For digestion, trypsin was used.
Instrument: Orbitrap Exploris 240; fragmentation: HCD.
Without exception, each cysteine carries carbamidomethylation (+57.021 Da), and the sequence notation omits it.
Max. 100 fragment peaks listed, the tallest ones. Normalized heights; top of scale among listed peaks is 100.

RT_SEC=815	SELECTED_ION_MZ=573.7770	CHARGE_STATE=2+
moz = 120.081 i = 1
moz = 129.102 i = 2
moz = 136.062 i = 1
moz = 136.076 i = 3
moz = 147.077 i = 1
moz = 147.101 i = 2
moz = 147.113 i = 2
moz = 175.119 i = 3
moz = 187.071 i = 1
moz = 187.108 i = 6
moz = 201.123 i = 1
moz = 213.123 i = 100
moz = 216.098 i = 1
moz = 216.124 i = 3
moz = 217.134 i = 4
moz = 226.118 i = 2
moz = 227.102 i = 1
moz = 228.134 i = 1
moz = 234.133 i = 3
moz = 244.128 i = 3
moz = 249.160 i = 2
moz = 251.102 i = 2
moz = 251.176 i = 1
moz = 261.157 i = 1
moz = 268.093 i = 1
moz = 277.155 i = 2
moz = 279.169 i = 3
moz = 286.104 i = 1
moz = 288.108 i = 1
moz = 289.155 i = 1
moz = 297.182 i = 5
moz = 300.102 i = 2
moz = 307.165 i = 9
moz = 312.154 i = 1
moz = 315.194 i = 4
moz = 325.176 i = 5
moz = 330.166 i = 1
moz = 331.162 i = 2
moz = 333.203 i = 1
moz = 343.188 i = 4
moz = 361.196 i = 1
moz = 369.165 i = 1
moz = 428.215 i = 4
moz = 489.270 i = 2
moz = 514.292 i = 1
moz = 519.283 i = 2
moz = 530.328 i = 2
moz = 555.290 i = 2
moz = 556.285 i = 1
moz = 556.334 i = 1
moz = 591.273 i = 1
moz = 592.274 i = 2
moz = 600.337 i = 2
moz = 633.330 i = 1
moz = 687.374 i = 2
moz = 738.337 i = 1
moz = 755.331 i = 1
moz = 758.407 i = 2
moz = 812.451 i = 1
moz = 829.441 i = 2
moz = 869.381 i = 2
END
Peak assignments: 147.113 is y1, 600.337 is y6, 687.374 is y7, 758.407 is y8, 829.441 is y9, 187.071 is b2, 129.102 is y1-H2O, 201.123 is y2-NH3, 300.102 is b3-H2O
Suggested sequence: EGMAASPEGVAK (highly likely, 90%)
PTMs: none; Bond coverage: 6 of 11; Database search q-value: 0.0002; Neutral mass: 1145.539 Da; Order not fixed by the main ion series: E1-G2, P7-A11